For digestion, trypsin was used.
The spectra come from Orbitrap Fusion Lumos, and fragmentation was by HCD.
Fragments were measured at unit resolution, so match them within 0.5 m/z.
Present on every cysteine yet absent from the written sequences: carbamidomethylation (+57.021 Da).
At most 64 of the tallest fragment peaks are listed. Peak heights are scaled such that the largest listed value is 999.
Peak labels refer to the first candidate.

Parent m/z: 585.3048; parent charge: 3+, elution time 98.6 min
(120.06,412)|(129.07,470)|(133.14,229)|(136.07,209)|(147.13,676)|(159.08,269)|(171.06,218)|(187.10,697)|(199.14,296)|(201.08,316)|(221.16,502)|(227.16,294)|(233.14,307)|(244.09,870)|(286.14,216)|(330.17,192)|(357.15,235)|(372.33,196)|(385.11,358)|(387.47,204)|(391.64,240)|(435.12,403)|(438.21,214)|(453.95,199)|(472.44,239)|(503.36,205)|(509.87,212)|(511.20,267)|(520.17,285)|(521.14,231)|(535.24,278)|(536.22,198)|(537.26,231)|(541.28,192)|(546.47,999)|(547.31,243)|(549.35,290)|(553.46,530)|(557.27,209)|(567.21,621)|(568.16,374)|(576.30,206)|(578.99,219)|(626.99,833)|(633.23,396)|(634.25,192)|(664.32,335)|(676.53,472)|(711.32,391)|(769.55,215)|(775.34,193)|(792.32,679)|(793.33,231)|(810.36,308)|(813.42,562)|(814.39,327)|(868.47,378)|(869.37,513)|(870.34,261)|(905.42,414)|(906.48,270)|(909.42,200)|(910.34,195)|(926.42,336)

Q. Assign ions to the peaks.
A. 147.13 = y1; 244.09 = y2; 372.33 = y3; 535.24 = y4; 664.32 = y5; 792.32 = y6; 905.42 = y7; 509.87 = y8^2; 553.46 = y9^2; 626.99 = y10^2; 676.53 = y11^2; 769.55 = y13^2; 813.42 = y14^2; 129.07 = y1-H2O; 775.34 = y6-NH3; 385.11 = b4-H2O; 120.06 = imm(F); 136.07 = imm(Y); 793.33 = y6 iso1; 906.48 = y7 iso1

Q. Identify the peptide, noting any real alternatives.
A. ESGEVFSIIQEYKPK
ID confidence: 0.99

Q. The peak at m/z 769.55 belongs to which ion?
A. m/z 769.55 = y13^2; the last 13 residues (GEVFSIIQEYKPK), charge 2+.

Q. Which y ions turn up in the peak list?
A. y1, y2, y3, y4, y5, y6, y7, y8, y9, y10, y11, y13 and y14.

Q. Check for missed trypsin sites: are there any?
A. Missed sites: 0.